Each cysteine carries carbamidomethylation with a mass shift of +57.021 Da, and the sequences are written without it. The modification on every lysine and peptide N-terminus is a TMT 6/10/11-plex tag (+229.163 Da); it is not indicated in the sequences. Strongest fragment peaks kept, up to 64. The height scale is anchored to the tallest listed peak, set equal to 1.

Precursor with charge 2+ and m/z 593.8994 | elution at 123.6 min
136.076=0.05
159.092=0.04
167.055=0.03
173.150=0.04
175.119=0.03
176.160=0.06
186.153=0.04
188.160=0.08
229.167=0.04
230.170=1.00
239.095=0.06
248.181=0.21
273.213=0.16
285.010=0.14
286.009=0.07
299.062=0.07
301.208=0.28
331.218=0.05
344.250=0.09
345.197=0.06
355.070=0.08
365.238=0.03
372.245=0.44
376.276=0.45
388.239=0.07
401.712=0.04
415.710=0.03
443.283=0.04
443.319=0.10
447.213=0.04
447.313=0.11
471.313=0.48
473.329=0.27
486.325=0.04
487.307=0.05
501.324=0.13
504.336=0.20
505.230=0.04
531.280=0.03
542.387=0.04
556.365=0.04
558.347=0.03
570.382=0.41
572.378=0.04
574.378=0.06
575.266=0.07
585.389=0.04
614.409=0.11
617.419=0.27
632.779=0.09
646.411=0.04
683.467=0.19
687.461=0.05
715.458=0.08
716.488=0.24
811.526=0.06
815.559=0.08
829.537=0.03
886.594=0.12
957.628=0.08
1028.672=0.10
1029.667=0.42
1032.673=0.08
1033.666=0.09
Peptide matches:
  AAVVLQK | 99%
Modifications: only the fixed ones
Calculated mass: 1185.7851 Da
Backbone bonds with an ion: 6 of 6
Protein's organism: Homo sapiens
Precursor neutral mass: 1185.784 Da
Stretches of unproven order: none
Identified fragments:
mz,ion
230.170,tag ion
471.313,b3
376.276,y1
372.245,b2
570.382,b4
301.208,b1
617.419,y3
716.488,y4
504.336,y2
683.467,b5
273.213,a1
886.594,y6
443.319,a3
344.250,a2
815.559,y5
811.526,b6
487.307,y2-17
486.325,y2-18
542.387,a4
585.389,p-17(2+)

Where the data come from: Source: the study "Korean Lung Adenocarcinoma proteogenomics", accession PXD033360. Sample organism: Homo sapiens. The enzyme used for digestion was trypsin. The spectra come from Q Exactive, and fragmentation was by HCD.